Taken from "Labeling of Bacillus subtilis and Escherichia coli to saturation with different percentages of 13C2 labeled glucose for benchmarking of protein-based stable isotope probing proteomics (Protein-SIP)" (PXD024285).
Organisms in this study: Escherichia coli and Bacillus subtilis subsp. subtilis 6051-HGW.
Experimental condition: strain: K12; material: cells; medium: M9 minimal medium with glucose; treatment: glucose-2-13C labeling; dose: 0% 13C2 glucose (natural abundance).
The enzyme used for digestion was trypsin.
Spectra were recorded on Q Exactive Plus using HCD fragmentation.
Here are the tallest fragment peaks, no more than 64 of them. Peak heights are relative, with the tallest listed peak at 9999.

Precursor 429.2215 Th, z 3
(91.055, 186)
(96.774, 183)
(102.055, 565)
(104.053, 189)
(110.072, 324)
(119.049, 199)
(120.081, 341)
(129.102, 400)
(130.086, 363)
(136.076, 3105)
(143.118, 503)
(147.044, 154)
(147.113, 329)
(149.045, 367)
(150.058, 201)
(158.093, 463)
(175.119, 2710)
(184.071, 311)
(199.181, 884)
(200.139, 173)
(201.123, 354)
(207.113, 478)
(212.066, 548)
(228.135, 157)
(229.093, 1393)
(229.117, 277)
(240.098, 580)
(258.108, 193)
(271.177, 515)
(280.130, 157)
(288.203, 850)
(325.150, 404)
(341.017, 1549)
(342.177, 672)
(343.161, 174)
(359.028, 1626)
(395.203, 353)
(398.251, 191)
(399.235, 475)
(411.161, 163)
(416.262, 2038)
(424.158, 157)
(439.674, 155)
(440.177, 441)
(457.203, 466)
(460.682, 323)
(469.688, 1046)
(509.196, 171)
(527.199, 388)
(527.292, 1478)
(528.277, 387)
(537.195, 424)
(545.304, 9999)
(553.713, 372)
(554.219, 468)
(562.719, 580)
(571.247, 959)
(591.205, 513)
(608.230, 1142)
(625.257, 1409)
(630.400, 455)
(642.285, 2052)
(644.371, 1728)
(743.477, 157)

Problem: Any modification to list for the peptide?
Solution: No modification to report.

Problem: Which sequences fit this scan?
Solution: NNLDNAVEQLR (99%)

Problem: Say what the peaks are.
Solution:
m/z 102.055: E immonium
m/z 158.093: y1-NH3
m/z 175.119: y1
m/z 200.139: NL-CO internal
m/z 201.123: LD-CO internal
m/z 212.066: b2-NH3
m/z 228.135: NL internal
m/z 229.093: b2
m/z 229.117: LD internal
m/z 240.098: EQ-H2O internal
m/z 258.108: EQ internal
m/z 271.177: y2-NH3
m/z 288.203: y2
m/z 325.150: b3-NH3
m/z 342.177: b3
m/z 343.161: NLD internal
m/z 398.251: y3-H2O
m/z 399.235: y3-NH3
m/z 416.262: y3
m/z 440.177: b4-NH3
m/z 457.203: b4
m/z 527.292: y4-H2O
m/z 528.277: y4-NH3
m/z 545.304: y4
m/z 554.219: b5-NH3
m/z 571.247: b5
m/z 625.257: b6-NH3
m/z 642.285: b6
m/z 644.371: y5

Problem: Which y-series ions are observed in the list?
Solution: y1, y2, y3, y4 and y5.